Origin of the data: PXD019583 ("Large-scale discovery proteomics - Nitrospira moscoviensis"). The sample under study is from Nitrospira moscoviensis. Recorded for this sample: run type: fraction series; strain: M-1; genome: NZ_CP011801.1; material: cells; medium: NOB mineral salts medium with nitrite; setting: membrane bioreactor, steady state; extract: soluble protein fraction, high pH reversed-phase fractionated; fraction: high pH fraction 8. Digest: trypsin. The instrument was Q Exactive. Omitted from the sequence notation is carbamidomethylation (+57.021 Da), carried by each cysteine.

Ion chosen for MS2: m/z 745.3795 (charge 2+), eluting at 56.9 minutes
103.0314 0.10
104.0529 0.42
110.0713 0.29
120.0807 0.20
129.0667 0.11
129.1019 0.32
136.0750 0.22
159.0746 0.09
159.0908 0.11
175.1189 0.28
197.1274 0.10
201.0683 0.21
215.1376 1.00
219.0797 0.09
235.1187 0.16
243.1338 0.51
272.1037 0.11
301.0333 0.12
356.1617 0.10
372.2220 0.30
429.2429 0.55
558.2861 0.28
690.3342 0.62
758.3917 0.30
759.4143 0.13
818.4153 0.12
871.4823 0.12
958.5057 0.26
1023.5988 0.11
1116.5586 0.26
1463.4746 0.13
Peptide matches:
  EIMSASLSLEGPQK, 99%
Mods: none; Chemical formula: C63H108N16O23S; Monoisotopic mass: 1488.7494 Da; Explained intensity: 59%; Cleavages seen: 7 of 13; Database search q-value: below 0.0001; Organism: Nitrospira moscoviensis; Precursor neutral mass: 1488.744 Da; Residues the ladder does not order: E1-I2, M3-A5, S8-L9, P12-K14
Ion assignments: 215.1376 [a2], 429.2429 [y4], 243.1338 [b2], 104.0529 [M immonium], 129.1019 [y1-18], 372.2220 [y3], 758.3917 [y7], 558.2861 [y5], 958.5057 [y9], 201.0683 [internal MS-18], 871.4823 [y8], 356.1617 [b3-18], 159.0746 [internal SA], 219.0797 [internal MS]